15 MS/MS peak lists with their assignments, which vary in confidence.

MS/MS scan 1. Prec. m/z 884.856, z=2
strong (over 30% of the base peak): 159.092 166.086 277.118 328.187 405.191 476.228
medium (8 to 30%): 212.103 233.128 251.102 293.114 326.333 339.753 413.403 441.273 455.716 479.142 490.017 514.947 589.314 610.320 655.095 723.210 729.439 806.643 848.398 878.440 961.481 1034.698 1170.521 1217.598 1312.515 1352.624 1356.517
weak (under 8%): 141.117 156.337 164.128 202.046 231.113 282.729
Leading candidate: FAWAIDM[+15.9949]TDEDYEF
Posterior probability: 90%
Mods: oxidation on M7
Residues whose order the peaks leave open: F1-W3, D6-E13
Assigned peaks: 277.118 y2-H2O, 476.228 b4, 166.086 y1, 405.191 b3, 159.092 W immonium, 589.314 b5, 293.114 int YE, 479.142 int DM[+15.9949]TD

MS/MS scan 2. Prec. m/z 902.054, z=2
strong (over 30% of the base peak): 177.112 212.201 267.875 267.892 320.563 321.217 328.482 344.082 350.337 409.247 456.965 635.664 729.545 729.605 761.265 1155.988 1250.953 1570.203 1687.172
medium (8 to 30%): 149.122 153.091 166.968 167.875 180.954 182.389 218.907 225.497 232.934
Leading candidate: unknown

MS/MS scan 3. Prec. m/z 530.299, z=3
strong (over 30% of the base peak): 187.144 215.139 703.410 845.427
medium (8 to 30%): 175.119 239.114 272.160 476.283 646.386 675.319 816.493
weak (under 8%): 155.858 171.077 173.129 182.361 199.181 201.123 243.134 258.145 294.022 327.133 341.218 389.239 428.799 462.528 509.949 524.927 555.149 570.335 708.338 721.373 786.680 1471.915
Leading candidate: unassigned

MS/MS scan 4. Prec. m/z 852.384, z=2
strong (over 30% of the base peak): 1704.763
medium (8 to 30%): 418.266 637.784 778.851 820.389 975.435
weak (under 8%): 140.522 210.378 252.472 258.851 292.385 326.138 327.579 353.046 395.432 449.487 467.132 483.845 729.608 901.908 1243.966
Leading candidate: no confident match

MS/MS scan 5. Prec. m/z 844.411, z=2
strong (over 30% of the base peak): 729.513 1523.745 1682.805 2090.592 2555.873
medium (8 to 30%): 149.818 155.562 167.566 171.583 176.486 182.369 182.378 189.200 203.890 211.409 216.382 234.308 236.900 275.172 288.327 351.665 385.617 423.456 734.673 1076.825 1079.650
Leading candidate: no peptide assigned

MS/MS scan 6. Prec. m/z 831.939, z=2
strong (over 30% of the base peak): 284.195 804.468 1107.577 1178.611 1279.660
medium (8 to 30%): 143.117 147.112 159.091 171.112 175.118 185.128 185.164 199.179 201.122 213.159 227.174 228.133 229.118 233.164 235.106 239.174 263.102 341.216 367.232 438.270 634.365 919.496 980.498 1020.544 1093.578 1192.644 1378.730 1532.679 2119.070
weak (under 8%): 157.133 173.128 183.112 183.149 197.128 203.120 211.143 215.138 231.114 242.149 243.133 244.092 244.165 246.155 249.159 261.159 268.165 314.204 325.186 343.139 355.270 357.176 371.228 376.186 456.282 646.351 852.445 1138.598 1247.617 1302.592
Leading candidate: unassigned

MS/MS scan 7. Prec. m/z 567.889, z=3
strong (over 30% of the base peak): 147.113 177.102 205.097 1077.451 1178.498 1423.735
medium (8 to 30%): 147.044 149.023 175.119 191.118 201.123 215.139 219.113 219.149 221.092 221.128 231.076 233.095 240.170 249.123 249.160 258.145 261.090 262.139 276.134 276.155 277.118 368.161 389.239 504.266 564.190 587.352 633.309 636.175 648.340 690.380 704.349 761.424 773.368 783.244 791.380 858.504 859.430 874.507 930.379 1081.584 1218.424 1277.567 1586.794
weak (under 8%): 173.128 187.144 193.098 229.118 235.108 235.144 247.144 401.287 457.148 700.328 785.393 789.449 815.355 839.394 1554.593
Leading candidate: no reliable match

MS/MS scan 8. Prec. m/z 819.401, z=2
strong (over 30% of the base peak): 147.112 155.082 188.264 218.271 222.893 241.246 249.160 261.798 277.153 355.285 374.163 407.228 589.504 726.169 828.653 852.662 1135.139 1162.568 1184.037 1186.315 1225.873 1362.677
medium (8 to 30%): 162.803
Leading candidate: unassigned

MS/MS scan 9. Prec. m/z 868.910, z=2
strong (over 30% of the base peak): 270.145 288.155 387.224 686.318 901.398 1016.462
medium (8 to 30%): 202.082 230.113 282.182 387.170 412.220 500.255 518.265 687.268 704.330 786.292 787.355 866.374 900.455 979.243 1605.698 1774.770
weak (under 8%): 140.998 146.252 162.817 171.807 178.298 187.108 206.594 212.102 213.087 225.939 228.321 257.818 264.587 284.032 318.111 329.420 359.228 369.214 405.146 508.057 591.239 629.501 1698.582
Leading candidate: unknown

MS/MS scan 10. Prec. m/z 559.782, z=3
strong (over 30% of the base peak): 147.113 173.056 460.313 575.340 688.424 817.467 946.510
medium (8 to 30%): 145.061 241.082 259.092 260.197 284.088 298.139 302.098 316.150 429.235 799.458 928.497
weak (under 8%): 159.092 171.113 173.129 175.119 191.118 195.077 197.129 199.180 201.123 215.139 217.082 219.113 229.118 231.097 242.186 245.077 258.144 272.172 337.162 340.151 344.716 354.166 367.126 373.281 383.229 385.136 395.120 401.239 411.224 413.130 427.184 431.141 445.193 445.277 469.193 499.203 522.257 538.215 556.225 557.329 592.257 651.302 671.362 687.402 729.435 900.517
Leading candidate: unknown

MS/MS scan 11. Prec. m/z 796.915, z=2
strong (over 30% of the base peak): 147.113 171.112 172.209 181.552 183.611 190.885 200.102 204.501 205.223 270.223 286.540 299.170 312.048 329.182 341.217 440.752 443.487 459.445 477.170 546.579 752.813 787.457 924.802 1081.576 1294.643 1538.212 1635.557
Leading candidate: unidentified

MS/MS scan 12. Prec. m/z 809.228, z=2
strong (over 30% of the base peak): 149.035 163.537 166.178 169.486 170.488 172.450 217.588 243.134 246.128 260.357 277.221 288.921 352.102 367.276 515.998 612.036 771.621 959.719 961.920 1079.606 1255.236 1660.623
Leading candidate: not identified

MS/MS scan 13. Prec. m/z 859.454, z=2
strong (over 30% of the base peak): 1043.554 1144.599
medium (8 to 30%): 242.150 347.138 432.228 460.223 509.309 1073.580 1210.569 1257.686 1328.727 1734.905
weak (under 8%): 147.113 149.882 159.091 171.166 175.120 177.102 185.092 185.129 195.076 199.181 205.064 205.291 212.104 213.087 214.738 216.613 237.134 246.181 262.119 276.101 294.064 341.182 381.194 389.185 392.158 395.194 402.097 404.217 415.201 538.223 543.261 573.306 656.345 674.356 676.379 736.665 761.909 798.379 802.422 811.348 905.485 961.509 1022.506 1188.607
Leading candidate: no confident match

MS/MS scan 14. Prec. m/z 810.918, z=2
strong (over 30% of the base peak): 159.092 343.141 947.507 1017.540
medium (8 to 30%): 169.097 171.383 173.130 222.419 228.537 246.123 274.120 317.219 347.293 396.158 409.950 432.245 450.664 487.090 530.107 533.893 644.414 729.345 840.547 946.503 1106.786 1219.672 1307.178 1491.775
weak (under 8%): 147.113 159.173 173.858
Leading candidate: unassigned

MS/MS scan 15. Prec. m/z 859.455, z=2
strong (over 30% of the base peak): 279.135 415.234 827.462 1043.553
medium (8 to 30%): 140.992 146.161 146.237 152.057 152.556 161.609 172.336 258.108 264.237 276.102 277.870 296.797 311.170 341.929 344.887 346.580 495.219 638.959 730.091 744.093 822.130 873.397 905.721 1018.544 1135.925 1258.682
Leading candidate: unknown

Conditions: Sampled organism(s): Mus musculus. The study identifies RNA sequence elements in mouse 3′ UTRs that direct transcripts to neurites, using a massively parallel reporter assay in neuronal cell lines. Proteins binding the identified localization elements were found by pull-down with desthiobiotinylated RNA probes from lysates of differentiated CAD or N2a cells, followed by LC-MS/MS. Proteins were digested with trypsin. Note that the instrument was Q Exactive HF. Peaks come from MaxQuant's processed lists, in which most multiply charged fragments are given as 1+.